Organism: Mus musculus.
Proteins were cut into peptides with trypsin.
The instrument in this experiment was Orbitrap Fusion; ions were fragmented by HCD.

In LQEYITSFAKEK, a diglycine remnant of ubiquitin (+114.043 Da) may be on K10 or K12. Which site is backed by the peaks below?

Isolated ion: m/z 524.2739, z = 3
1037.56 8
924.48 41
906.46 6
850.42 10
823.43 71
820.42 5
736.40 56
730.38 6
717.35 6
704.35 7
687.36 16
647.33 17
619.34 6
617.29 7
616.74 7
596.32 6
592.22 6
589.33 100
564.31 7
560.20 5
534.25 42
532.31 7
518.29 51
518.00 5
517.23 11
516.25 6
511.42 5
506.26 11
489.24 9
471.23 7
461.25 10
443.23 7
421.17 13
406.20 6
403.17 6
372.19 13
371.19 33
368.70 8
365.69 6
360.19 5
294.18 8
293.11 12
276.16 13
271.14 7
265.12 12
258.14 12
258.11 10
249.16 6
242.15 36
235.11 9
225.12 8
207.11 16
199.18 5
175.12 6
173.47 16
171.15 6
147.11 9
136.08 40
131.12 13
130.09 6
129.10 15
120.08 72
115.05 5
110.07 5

Ion evidence (y1 at 147.11 and y2 at 276.16) fits K10, not K12. Modified at K10: LQEYITSFAK[GG]EK.

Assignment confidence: 99%
Peak annotations: y4 = 589.33, F immonium = 120.08, y6 = 823.43, y5 = 736.40, y3 = 518.29, b4 = 534.25, y7 = 924.48, Y immonium = 136.08, b2 = 242.15, b3 = 371.19, b5 = 647.33, SF-28 internal = 207.11, y1-18 = 129.10, y2 = 276.16, QEY internal = 421.17, EY internal = 293.11, EY-28 internal = 265.12, y2-18 = 258.14, a4 = 506.26, b4-17 = 517.23, QE internal = 258.11, FAK[GG] internal = 461.25, y1 = 147.11, SF internal = 235.11, y5^2+ = 368.70, b2-17 = 225.12, y8 = 1037.56, AK[GG]E internal = 443.23, b4-18 = 516.25, y1-17 = 130.09, b6-18 = 730.38, y7-18 = 906.46, EYI internal = 406.20, y5-17^2+ = 360.19